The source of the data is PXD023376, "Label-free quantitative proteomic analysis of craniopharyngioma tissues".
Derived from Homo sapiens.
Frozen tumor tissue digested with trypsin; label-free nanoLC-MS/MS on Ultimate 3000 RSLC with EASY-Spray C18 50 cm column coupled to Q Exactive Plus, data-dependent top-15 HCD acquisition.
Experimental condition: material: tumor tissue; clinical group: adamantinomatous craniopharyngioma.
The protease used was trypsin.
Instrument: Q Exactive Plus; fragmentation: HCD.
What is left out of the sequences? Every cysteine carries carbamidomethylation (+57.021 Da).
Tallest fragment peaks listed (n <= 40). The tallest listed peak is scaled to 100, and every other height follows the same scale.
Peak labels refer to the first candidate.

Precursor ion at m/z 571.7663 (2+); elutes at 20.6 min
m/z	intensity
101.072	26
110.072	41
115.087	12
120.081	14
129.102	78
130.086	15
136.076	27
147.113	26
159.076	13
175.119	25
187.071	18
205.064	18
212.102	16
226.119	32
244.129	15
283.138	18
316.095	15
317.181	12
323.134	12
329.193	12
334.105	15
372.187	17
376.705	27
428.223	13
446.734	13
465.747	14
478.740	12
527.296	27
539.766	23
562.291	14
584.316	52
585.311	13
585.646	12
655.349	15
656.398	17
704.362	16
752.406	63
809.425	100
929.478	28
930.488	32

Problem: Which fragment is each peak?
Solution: 175.119: y1 | 329.193: y3 | 527.296: y5 | 584.316: y6 | 655.349: y7 | 752.406: y8 | 376.705: y8^2 | 809.425: y9 | 478.740: y10^2 | 187.071: b2 | 334.105: b3 | 446.734: y10-CH4SO^2 | 316.095: b3-H2O | 159.076: a2 | 539.766: prec-CH4SO^2 | 205.064: int(M[Oxidation]G) | 226.119: int(GPA) | 283.138: int(GPAG)

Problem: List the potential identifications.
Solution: GEM[Oxidation]GPAGPTGPR [99%]